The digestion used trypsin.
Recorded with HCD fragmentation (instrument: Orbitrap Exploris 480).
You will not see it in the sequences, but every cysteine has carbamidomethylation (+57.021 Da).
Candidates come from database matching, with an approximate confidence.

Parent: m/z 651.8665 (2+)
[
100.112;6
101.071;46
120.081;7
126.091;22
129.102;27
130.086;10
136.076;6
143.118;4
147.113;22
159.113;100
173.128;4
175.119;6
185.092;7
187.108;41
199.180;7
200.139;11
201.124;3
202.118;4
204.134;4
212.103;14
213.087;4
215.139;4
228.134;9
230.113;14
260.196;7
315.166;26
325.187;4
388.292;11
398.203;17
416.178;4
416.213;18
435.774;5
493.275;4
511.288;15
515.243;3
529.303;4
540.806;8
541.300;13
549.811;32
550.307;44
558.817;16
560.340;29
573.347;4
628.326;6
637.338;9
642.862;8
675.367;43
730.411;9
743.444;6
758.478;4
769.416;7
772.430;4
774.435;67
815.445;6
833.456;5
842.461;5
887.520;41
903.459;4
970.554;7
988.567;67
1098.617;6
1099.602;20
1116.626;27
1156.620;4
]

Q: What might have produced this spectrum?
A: SVQTLVDGDKLK
Certainty: 99%

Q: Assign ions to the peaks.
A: y1+ (147.11); y2+ (260.20); y3+ (388.29); y5+ (560.34); y6+ (675.37); y7+ (774.44); y8+ (887.52); y9+ (988.57); y10+ (1116.63); y10++ (558.82); b2+ (187.11); b3+ (315.17); b4+ (416.21); b5+ (529.30); b11+ (1156.62); y1-H2O+ (129.10); y1-NH3+ (130.09); y9-H2O+ (970.55); y10-H2O+ (1098.62); y10-NH3+ (1099.60); y10-H2O++ (549.81); y10-NH3++ (550.31); b4-H2O+ (398.20); b5-H2O+ (511.29); a2+ (159.11); precursor-H2O++ (642.86); int. VQ-CO (200.14); int. QT-CO (202.12); int. QT-H2O (212.10); int. TL (215.14); int. VQ (228.13); int. QT (230.11); int. DGDK (416.18); immonium Q (101.07)